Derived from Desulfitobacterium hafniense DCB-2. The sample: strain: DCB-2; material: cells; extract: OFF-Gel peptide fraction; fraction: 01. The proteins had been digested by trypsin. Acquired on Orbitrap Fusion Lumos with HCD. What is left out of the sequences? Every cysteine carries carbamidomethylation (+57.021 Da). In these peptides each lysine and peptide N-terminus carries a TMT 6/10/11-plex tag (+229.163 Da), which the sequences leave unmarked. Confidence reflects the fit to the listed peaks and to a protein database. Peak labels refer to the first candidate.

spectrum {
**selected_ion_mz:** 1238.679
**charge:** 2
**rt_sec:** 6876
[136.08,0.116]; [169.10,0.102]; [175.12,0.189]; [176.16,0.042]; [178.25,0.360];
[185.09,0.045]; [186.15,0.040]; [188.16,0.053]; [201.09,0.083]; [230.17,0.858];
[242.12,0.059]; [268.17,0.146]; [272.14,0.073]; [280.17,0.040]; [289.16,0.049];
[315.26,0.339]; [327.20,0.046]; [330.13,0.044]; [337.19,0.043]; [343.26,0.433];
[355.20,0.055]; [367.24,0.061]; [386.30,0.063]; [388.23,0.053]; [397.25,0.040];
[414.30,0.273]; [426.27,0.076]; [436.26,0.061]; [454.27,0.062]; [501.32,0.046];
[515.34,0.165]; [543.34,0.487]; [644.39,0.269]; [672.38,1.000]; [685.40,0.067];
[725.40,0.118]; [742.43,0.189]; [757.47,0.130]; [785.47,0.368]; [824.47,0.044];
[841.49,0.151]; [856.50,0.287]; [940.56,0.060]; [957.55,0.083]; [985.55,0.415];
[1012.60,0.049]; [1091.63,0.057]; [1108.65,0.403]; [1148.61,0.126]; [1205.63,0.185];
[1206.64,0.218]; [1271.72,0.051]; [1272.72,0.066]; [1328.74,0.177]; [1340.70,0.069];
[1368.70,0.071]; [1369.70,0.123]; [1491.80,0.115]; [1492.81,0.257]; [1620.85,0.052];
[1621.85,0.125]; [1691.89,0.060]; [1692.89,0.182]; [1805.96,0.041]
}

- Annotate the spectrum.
  175.12 is y1, 289.16 is y2, 388.23 is y3, 501.32 is y4, 685.40 is y6, 742.43 is y7, 841.49 is y8, 940.56 is y9, 1108.65 is y11, 1271.72 is y12, 1328.74 is y13, 1491.80 is y14, 1620.85 is y15, 1691.89 is y16, 343.26 is b1, 414.30 is b2, 543.34 is b3, 672.38 is b4, 785.47 is b5, 856.50 is b6, 985.55 is b7, 1148.61 is b8, 1205.63 is b9, 1368.70 is b10, 272.14 is y2-NH3, 725.40 is y7-NH3, 824.47 is y8-NH3, 1091.63 is y11-NH3, 315.26 is a1, 386.30 is a2, 515.34 is a3, 644.39 is a4, 757.47 is a5, 957.55 is a7, 1340.70 is a10, 169.10 is internal-PA, 185.09 is internal-PS, 201.09 is internal-AE, 242.12 is internal-GPS, 268.17 is internal-PAV, 327.20 is internal-LVN, 330.13 is internal-AEE, 355.20 is internal-GPSL, 367.24 is internal-PAVV, 397.25 is internal-PSLV, 136.08 is immonium Y, 230.17 is whole tag, 1206.64 is b9 13C, 1272.72 is y12 13C

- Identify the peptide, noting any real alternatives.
  IAEEIAEYGYPAVVGPSLVNR, 99%

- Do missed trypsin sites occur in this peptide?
  Zero.